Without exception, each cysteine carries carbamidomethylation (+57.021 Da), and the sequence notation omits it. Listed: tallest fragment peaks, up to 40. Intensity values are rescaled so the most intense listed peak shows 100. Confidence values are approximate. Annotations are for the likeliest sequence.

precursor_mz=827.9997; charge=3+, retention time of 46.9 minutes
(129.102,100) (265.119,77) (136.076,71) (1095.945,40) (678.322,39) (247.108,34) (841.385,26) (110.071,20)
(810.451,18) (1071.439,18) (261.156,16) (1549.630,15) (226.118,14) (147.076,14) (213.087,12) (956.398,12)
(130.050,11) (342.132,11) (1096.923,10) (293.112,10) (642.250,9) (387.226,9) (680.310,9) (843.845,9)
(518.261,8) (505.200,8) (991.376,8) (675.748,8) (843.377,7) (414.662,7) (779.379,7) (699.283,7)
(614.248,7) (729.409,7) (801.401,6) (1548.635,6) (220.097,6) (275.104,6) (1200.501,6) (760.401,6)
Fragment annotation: y1 at 147.076 | y5 at 678.322 | y6 at 841.385 | y7 at 956.398 | y8 at 1071.439 | y12 at 1548.635 | b2 at 293.112 | b4 at 505.200 | b8 at 991.376 | b10(2+) at 642.250 | y1-NH3 at 130.050 | b2-H2O at 275.104 | a2 at 265.119 | internal-PD at 213.087 | internal-PDE at 342.132 | immonium H at 110.071 | immonium Y at 136.076
Candidates:
* EYPDEYHGEYQDDYPRDYQ [high, 99%]
Calculated monoisotopic mass: 2480.9669 Da
Precursor mass error: +4.2 ppm
Share of listed intensity explained: 50%
Backbone bonds with an ion: 10 of 18
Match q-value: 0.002
From protein: Calponin-3 (CNN3, Q15417)
Position in protein: 303-321
Order not fixed by the main ion series: E1-Y2, P3-D4, E5-H7, E9-Y10, P15-Y18

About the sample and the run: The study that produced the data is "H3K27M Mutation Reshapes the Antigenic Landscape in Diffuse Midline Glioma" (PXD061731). The sample originates from Homo sapiens. Recorded for this sample: strain: BT245; material: cells; genotype: H3K27M knockout (mutant H3F3A allele disrupted); health: diffuse midline glioma, H3K27-altered; treatment: untreated; medium: tumour stem medium; extract: HLA class I immunoprecipitation (W6/32). The workflow contained no protease digestion step. MS/MS on Orbitrap Exploris 480, fragmentation by HCD.